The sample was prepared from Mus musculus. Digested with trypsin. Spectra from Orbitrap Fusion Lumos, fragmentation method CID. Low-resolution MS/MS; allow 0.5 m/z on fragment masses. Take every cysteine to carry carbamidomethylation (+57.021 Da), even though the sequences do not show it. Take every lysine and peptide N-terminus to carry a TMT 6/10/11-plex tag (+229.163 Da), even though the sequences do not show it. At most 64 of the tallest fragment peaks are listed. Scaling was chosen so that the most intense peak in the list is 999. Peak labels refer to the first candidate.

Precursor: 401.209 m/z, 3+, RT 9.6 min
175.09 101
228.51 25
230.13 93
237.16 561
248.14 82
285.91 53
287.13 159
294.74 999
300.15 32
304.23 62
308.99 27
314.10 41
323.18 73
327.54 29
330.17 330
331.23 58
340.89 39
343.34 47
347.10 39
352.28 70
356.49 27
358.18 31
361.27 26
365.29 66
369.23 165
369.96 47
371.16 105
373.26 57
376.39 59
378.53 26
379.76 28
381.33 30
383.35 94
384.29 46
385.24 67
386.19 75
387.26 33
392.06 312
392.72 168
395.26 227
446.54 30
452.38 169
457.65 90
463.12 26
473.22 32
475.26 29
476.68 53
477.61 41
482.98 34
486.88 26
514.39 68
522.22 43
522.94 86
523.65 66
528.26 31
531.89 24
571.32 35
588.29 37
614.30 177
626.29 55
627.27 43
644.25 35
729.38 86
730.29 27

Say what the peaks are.
y1 (175.09), y4 (473.22), y4(2+) (237.16), y5 (588.29), y5(2+) (294.74), b1 (287.13), b4 (614.30), b5 (729.38), precursor-18(3+) (395.26), b5 isotope (730.29)

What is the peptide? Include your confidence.
GDPDDAARR 0.98

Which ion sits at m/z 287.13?
It is b1 at m/z 287.13: the first residue (G), charge 1+.

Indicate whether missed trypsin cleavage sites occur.
The peptide has 1, after R8.

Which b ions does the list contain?
b1, b4 and b5.